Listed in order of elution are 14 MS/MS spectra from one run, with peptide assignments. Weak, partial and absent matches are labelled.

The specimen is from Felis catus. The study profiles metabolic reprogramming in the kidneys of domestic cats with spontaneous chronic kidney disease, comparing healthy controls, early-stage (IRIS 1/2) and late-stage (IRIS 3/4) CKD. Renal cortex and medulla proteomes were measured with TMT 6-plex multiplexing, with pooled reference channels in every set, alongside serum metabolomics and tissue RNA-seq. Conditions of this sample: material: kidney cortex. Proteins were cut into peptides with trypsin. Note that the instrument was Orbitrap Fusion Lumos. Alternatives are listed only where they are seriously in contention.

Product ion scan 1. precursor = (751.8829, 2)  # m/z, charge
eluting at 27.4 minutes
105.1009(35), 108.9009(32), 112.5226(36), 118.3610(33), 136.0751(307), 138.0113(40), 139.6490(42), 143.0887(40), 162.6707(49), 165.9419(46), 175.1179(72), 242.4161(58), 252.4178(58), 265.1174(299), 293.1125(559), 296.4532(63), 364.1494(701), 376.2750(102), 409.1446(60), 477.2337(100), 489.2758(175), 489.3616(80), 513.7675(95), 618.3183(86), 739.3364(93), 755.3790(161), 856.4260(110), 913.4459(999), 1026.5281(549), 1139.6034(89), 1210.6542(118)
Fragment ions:
y1 175.1179
y4 489.2758
y5 618.3183
y6 755.3790
y7 856.4260
y8 913.4459
y9 1026.5281
y9++ 513.7675
y10 1139.6034
y11 1210.6542
b2 293.1125
b3 364.1494
b4 477.2337
a2 265.1174
imm Y 136.0751
Sequences that fit: {"YEALIGTHESNIR": "high, 99%"}
Mods: none
Share of listed intensity explained: 84%
Protein's organism: Felis catus
Order taken from the database: Y1-E2, S10-I12

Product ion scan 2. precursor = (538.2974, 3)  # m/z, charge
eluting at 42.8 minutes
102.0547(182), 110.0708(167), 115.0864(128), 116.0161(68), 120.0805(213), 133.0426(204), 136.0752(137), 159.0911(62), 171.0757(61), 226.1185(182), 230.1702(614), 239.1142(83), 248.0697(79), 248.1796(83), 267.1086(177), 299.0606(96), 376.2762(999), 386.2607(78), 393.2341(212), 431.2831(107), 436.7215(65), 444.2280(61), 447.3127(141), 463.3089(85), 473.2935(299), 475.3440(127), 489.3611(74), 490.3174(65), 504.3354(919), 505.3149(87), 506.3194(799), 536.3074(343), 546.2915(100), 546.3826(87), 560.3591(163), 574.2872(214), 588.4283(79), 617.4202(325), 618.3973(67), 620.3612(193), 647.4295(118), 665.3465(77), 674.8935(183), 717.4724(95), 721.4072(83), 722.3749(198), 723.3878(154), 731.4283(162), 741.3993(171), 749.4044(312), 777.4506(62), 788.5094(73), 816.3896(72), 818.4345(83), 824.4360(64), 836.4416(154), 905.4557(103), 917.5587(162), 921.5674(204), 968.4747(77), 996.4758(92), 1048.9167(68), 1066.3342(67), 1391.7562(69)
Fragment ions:
y1 376.2762
y2 447.3127
y3 504.3354
y4 617.4202
y5 777.4506
b2 473.2935
b3 620.3612
b4 749.4044
b5 836.4416
b6 996.4758
a4 721.4072
a6 968.4747
imm E 102.0547
imm F 120.0805
imm C(cam) 133.0426
tag ion 230.1702
Sequences that fit: {"K(+229.16)DFESC(+57.02)LGAK(+229.16)": "fairly high, 95%"}
Mods: a TMT 6/10/11-plex tag on K1, carbamidomethylation on C6 and a TMT 6/10/11-plex tag on K10
Share of listed intensity explained: 44%
Protein's organism: Felis catus
Order taken from the database: K1-D2

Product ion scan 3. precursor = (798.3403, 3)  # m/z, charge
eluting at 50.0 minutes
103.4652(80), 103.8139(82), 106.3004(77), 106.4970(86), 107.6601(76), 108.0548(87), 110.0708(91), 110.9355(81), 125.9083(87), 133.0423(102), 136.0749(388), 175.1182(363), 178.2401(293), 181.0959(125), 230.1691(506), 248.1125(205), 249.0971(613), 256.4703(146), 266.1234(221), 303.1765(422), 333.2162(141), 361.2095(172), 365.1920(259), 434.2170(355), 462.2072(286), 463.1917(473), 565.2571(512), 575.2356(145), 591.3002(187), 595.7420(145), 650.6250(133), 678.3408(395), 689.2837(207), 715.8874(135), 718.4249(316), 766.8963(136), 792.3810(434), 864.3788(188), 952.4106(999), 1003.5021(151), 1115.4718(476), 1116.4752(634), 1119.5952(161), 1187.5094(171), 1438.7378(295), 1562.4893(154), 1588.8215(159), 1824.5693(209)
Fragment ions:
y1 175.1182
y2 303.1765
y3 434.2170
y4 565.2571
y5 678.3408
y6 792.3810
y7 952.4106
y8 1115.4718
b2 266.1234
b3 365.1920
b8 864.3788
b2-H2O 248.1125
b2-NH3 249.0971
b4-H2O 462.2072
b4-NH3 463.1917
b6-NH3 689.2837
b12-NH3++ 595.7420
imm H 110.0708
imm C(cam) 133.0423
imm Y 136.0749
y8 iso1 1116.4752
Sequences that fit: {"QHVDPEGTGGNDAYC(+57.02)NLMMQR": "high, 99%"}
Mods: carbamidomethylation on C15
Share of listed intensity explained: 64%
Protein's organism: Felis catus
Order taken from the database: Q1-H2, D4-T8, G9-A13

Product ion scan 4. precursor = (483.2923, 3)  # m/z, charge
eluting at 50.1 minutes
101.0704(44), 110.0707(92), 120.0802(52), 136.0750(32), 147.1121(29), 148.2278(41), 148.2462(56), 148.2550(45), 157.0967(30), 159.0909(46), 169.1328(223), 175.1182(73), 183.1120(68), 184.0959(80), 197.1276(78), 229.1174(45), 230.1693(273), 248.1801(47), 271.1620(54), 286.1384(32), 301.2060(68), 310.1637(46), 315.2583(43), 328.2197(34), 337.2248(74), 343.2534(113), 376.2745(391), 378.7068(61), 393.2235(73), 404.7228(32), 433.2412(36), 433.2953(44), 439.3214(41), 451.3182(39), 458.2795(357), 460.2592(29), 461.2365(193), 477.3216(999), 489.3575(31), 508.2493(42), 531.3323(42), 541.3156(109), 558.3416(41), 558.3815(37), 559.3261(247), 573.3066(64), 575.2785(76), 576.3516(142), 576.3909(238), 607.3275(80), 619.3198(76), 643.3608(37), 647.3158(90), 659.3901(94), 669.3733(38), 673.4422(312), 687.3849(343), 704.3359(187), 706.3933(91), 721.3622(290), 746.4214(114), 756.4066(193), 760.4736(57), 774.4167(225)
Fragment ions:
y1 376.2745
y2 477.3216
y3 576.3909
y4 673.4422
y4++ 337.2248
y5 760.4736
b1 343.2534
b2 458.2795
b3 559.3261
b4 687.3849
b5 774.4167
y3-H2O 558.3815
y4-H2O++ 328.2197
b3-H2O 541.3156
b4-H2O 669.3733
b5-H2O 756.4066
a1 315.2583
a3 531.3323
a4 659.3901
a5 746.4214
internal PV-CO 169.1328
internal PV 197.1276
imm Q 101.0704
tag ion 230.1693
Sequences that fit: {"(+229.16)-LDTQSPVTK(+229.16) at M+1": "high, 99%"}
Mods: a TMT 6/10/11-plex tag on the N-terminus and a TMT 6/10/11-plex tag on K9
Share of listed intensity explained: 63%
Protein's organism: Felis catus
Order taken from the database: none

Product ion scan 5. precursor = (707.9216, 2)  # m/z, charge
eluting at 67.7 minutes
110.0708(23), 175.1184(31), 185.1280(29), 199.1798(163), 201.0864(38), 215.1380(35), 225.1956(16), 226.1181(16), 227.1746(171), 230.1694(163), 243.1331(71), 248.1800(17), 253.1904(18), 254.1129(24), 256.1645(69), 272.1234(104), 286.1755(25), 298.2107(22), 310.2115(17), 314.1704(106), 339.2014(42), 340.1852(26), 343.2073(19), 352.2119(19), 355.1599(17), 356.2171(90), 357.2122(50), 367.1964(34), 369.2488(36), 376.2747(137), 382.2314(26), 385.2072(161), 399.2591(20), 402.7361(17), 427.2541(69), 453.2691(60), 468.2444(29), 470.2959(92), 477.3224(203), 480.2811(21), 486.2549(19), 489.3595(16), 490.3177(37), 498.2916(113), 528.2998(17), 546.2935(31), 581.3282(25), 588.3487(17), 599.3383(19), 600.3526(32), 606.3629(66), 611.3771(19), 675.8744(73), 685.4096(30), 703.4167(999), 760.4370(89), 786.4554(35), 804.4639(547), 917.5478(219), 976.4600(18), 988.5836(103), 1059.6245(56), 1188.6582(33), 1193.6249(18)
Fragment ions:
y1 376.2747
y2 477.3224
y3 606.3629
y4 703.4167
y5 804.4639
y5++ 402.7361
y6 917.5478
y7 988.5836
y8 1059.6245
y9 1188.6582
b2 227.1746
b3 356.2171
b4 427.2541
b5 498.2916
b6 611.3771
y3-H2O 588.3487
y4-H2O 685.4096
y5-H2O 786.4554
b5-H2O 480.2811
a2 199.1798
a4 399.2591
a5 470.2959
internal AI 185.1280
internal EA 201.0864
internal IT 215.1380
internal LE 243.1331
internal EAA-H2O 254.1129
internal AAI 256.1645
internal EAA 272.1234
internal AIT 286.1755
internal LEA 314.1704
internal AAIT 357.2122
internal LEAA 385.2072
tag ion 230.1694
Sequences that fit: {"LLEAAITPETK(+229.16)": "high, 99%"}
Mods: a TMT 6/10/11-plex tag on K11
Share of listed intensity explained: 83%
Protein's organism: Felis catus
Order taken from the database: none

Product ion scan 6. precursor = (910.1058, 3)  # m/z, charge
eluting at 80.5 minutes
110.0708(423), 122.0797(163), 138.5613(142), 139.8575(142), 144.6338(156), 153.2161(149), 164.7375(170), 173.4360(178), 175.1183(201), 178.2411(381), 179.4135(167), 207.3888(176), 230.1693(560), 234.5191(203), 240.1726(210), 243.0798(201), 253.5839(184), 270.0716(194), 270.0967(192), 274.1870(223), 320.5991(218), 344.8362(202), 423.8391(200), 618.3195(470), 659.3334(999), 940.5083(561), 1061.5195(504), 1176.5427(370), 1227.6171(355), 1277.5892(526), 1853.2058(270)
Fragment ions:
y1 175.1183
y2 274.1870
y6 618.3195
y10 1061.5195
y11 1176.5427
y12 1277.5892
b3 659.3334
b6 940.5083
b9 1227.6171
imm H 110.0708
tag ion 230.1693
Sequences that fit: {"(+229.16)-WENPALGTESHTDSLQN(+0.98)GSAEVR": "fairly high, 90%"}
Mods: a TMT 6/10/11-plex tag on the N-terminus and deamidation on N17
Share of listed intensity explained: 57%
Protein's organism: Felis catus
Order taken from the database: W1-N3, P4-L6, G7-E9, S10-H11, S14-N17, G18-E21

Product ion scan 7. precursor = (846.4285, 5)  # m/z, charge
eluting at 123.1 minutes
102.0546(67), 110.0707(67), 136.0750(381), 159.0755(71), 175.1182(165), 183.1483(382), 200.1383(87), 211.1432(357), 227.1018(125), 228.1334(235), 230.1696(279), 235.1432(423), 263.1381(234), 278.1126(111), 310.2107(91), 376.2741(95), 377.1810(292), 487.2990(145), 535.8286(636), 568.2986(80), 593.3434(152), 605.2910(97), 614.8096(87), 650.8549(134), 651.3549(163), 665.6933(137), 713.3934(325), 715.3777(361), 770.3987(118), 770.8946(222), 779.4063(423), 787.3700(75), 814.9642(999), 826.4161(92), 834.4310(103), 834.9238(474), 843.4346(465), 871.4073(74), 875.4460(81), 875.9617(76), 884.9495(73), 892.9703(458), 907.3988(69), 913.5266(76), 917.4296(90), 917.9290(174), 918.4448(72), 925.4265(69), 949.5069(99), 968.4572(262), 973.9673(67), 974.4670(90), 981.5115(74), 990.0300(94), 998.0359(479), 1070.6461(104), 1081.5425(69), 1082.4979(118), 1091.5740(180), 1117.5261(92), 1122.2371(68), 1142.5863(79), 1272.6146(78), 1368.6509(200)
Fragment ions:
y1 175.1182
y5 487.2990
y7 713.3934
y8 1070.6461
y8++ 535.8286
y9++ 593.3434
y10++ 650.8549
y11++ 715.3777
y12++ 779.4063
y13++ 843.4346
y14++ 892.9703
y15++ 949.5069
y16++ 998.0359
y16+++ 665.6933
b2 263.1381
b3 377.1810
b5 605.2910
b16++ 917.4296
b17++ 973.9673
b20++ 1117.5261
y12-H2O++ 770.3987
y12-NH3++ 770.8946
y13-H2O++ 834.4310
y13-NH3++ 834.9238
a2 235.1432
internal TG 159.0755
internal PL-CO 183.1483
internal NL-CO 200.1383
internal PL 211.1432
internal EP 227.1018
internal NL 228.1334
internal YN 278.1126
internal PLV 310.2107
internal PPHVH 568.2986
imm E 102.0546
imm H 110.0707
imm Y 136.0750
tag ion 230.1696
y10++ iso1 651.3549
b16++ iso1 917.9290
b17++ iso1 974.4670
Sequences that fit: {"VYNLDFNPPHVHGIDDITGEPLVQQEDDK(+229.16)PEAVAAR": "fairly high, 90%"}
Mods: a TMT 6/10/11-plex tag on K29
Share of listed intensity explained: 74%
Protein's organism: Felis catus
Order taken from the database: V1-Y2, L4-D5, F6-D16, T18-E20, P30-E31, A32-A35

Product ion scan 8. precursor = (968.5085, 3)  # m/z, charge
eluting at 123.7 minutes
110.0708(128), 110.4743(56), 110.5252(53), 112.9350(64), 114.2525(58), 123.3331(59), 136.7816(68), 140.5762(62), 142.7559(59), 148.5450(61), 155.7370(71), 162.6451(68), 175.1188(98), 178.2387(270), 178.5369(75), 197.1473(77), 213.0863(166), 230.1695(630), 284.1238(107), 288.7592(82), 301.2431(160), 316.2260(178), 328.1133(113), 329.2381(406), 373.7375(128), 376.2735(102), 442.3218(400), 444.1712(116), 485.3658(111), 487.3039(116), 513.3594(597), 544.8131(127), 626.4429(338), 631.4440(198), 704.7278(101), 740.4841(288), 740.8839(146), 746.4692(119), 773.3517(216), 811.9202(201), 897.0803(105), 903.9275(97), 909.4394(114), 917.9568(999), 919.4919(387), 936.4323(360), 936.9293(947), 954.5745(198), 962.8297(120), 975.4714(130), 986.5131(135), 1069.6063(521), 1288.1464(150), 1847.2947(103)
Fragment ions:
y1 175.1188
y3 631.4440
y3++ 316.2260
y4 746.4692
y4++ 373.7375
y6++ 487.3039
y7++ 544.8131
y10++ 740.8839
y12++ 811.9202
y14++ 917.9568
y15++ 975.4714
y21++ 1288.1464
b1 329.2381
b2 442.3218
b3 513.3594
b4 626.4429
b5 740.4841
b7 954.5745
b8 1069.6063
y14-NH3++ 909.4394
a1 301.2431
a3 485.3658
parent-NH3+++ 962.8297
internal DP 213.0863
internal PDA 284.1238
internal DDP 328.1133
internal NVDD 444.1712
tag ion 230.1695
Sequences that fit: {"(+229.16)-VIAINVDDPDAANYN(+0.98)DINDVK(+229.16)R": "low, 60%", "(+229.16)-VIAINVDDPDAANYNDIN(+0.98)DVK(+229.16)R": "very low, 20%", "(+229.16)-VIAINVDDPDAAN(+0.98)YNDINDVK(+229.16)R": "very low, 15%"}
Localization is not certain.
Protein's organism: Felis catus

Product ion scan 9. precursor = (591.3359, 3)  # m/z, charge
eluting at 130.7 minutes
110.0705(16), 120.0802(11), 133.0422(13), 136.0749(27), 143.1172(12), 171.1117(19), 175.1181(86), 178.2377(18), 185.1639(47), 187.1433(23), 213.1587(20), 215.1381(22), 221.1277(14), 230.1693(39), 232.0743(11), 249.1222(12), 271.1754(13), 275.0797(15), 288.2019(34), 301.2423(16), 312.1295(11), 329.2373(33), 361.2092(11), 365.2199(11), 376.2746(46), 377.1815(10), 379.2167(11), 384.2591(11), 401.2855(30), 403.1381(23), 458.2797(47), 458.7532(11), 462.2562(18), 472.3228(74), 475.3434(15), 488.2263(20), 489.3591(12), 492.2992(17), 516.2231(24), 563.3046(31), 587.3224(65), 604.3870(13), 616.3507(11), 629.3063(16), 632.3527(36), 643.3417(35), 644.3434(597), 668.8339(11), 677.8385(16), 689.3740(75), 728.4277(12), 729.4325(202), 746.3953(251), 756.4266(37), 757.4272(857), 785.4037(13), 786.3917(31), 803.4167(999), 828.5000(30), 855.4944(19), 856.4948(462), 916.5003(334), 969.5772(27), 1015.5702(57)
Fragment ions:
y1 175.1181
y2 288.2019
y3 401.2855
y4 472.3228
y5 632.3527
y6 689.3740
y7 746.3953
y8 803.4167
y9 916.5003
y9++ 458.7532
y10 1015.5702
b1 329.2373
b2 458.2797
b3 587.3224
b4 644.3434
b5 757.4272
b6 856.4948
b7 969.5772
y2-NH3 271.1754
y3-NH3 384.2591
y8-NH3 786.3917
a1 301.2423
a4 616.3507
a5 729.4325
a6 828.5000
internal GI-CO 143.1172
internal GI 171.1117
internal IV-CO 185.1639
internal IV 213.1587
internal C(+57.02)A 232.0743
internal GGC(+57.02) 275.0797
imm C(cam) 133.0422
tag ion 230.1693
Sequences that fit: {"(+229.16)-VEEGIVLGGGC(+57.02)ALLR": "high, 99%"}
Mods: a TMT 6/10/11-plex tag on the N-terminus and carbamidomethylation on C11
Share of listed intensity explained: 89%
Protein's organism: Felis catus
Order taken from the database: none

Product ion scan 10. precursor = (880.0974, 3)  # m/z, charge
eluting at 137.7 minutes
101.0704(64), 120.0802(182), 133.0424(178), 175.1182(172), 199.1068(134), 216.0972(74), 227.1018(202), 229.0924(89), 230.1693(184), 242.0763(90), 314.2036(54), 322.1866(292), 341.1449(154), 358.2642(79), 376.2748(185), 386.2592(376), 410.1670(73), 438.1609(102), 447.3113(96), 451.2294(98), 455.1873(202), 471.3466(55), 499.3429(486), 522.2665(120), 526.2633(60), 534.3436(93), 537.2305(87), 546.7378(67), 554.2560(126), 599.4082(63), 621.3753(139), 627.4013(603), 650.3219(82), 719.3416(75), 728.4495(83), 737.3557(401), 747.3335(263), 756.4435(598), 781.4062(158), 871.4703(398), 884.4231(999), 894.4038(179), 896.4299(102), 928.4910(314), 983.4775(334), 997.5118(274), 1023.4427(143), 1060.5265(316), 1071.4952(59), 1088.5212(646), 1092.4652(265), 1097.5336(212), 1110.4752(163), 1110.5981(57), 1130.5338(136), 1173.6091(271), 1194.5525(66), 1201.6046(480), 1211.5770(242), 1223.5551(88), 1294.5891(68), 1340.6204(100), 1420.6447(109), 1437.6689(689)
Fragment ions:
y1 175.1182
y2 322.1866
y3 451.2294
y4 522.2665
y5 650.3219
y6 737.3557
y7 884.4231
y9 1097.5336
y10 1211.5770
y11 1340.6204
y12 1437.6689
y12++ 719.3416
b2 386.2592
b3 499.3429
b4 627.4013
b5 756.4435
b6 871.4703
b7 928.4910
b8 1088.5212
b9 1201.6046
y10-NH3 1194.5525
y12-NH3 1420.6447
b8-NH3 1071.4952
a2 358.2642
a3 471.3466
a4 599.4082
a5 728.4495
a8 1060.5265
a9 1173.6091
internal PE-CO 199.1068
internal SQ 216.0972
internal PE 227.1018
internal NN 229.0924
internal PEN 341.1449
internal PENN 455.1873
internal PENNV 554.2560
imm Q 101.0704
imm F 120.0802
imm C(cam) 133.0424
tag ion 230.1693
Sequences that fit: {"(+229.16)-GVLQEN(+0.98)GC(+57.02)LPENNVFSQAEFR": "high, 99%"}
Mods: a TMT 6/10/11-plex tag on the N-terminus, deamidation on N6 and carbamidomethylation on C8
Share of listed intensity explained: 75%
Protein's organism: Felis catus
Order taken from the database: G1-V2, N13-V14

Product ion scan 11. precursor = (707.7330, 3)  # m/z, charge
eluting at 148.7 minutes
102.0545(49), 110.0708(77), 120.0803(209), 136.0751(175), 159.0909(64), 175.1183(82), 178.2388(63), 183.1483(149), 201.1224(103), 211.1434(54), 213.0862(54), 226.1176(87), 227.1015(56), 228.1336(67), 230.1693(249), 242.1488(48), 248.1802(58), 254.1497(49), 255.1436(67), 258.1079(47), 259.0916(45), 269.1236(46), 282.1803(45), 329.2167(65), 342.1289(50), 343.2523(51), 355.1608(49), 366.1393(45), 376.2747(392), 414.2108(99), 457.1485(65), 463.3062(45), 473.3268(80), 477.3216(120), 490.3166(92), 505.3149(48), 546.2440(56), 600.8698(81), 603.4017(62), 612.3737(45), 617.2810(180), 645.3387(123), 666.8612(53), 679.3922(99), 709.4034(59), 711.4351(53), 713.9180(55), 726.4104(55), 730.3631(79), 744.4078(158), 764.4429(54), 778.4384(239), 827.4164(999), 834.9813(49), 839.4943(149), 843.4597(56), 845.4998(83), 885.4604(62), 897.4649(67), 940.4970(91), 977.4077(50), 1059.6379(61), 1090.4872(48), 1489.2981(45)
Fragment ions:
y1 175.1183
y4 546.2440
y5 617.2810
y6 730.3631
y7 827.4164
y7++ 414.2108
y8 940.4970
b2 201.1224
b7 711.4351
b8 839.4943
y2-NH3 255.1436
internal ALP 282.1803
Sequences that fit: {"VTGVQLLQVATALPIAC(+57.02)NPR": "fairly high, 90%"}
Mods: carbamidomethylation on C17
Share of listed intensity explained: 32%
Protein's organism: Felis catus
Order taken from the database: V1-T2, G3-L7, V9-A12, C17-P19

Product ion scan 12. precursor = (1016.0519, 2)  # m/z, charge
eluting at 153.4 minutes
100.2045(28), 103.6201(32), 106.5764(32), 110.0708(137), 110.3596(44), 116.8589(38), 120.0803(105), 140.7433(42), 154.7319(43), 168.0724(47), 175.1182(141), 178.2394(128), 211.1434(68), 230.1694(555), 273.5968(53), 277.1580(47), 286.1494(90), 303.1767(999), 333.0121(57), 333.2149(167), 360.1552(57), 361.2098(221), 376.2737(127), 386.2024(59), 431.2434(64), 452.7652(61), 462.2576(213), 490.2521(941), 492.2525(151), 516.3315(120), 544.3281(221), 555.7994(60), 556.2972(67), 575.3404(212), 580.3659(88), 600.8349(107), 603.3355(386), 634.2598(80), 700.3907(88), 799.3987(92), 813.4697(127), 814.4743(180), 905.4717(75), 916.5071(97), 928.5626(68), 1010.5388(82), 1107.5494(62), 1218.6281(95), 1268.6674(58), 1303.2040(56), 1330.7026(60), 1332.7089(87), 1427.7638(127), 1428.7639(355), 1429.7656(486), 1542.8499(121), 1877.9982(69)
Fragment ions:
y1 175.1182
y2 303.1767
y12 1330.7026
y13 1427.7638
b1 361.2098
b2 490.2521
b3 603.3355
b4 700.3907
b5 813.4697
y2-NH3 286.1494
a1 333.2149
a2 462.2576
a3 575.3404
internal LP 211.1434
internal ISNA 386.2024
tag ion 230.1694
b5 iso1 814.4743
y13 iso1 1428.7639
y13 iso2 1429.7656
Sequences that fit: {"(+229.16)-MELPIISNAMLIGDQR at M+1": "fairly high, 85%", "anything else": "very low, 15%"}
Mods: a TMT 6/10/11-plex tag on the N-terminus
Share of listed intensity explained: 65%
Protein's organism: Felis catus
Order taken from the database: I6-D14

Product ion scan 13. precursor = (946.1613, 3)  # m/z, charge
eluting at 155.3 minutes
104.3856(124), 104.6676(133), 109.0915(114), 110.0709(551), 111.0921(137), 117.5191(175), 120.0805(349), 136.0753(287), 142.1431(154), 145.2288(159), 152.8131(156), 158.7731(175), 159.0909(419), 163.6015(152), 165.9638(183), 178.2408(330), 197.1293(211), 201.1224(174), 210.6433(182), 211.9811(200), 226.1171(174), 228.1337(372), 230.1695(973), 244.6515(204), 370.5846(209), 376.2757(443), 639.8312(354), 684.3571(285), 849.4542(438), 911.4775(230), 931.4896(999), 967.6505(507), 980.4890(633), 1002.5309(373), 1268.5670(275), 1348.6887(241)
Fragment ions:
y1 376.2757
y6 931.4896
y7 1002.5309
b5 849.4542
b6 980.4890
y2-NH3++ 244.6515
imm H 110.0709
imm Y 136.0753
tag ion 230.1695
Sequences that fit: {"(+229.16)-EVIYDMLNALAAYHAPEEAEK(+229.16) at M+1": "fairly high, 90%"}
Mods: a TMT 6/10/11-plex tag on the N-terminus and a TMT 6/10/11-plex tag on K21
Share of listed intensity explained: 44%
Protein's organism: Felis catus
Order taken from the database: E1-D5, L7-H14, P16-E20

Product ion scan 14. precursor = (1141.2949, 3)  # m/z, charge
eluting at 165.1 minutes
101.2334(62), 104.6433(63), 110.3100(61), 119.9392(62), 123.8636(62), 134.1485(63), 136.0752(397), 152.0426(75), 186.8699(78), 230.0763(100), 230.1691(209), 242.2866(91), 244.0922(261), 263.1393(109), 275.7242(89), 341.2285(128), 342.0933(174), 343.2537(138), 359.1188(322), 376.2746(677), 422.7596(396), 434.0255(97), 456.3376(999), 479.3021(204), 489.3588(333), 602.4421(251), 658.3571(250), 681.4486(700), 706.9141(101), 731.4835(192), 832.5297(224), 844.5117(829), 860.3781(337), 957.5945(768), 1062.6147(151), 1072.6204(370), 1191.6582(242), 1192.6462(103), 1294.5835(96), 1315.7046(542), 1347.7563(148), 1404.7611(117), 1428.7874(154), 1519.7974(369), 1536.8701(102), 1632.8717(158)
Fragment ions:
y1 376.2746
y2 489.3588
y3 602.4421
y4 731.4835
y5 832.5297
y7 1062.6147
y8 1191.6582
y10 1347.7563
y11 1404.7611
y12 1519.7974
y13 1632.8717
b1 343.2537
b2 456.3376
b4 681.4486
b5 844.5117
b6 957.5945
b7 1072.6204
b9 1315.7046
b10 1428.7874
internal N(+0.98)GG 230.0763
internal DQ 244.0922
internal YV 263.1393
internal DQD 359.1188
imm Y 136.0752
tag ion 230.1691
Sequences that fit: {"(+229.16)-LLPQYLDQDLYVVIN(+0.98)GGVEETTELLK(+229.16)": "fairly high, 90%"}
Mods: a TMT 6/10/11-plex tag on the N-terminus, deamidation on N15 and a TMT 6/10/11-plex tag on K26
Share of listed intensity explained: 76%
Protein's organism: Felis catus
Order taken from the database: P3-Q4, Q8-D9, Y11-V13, G17-V18, E20-T21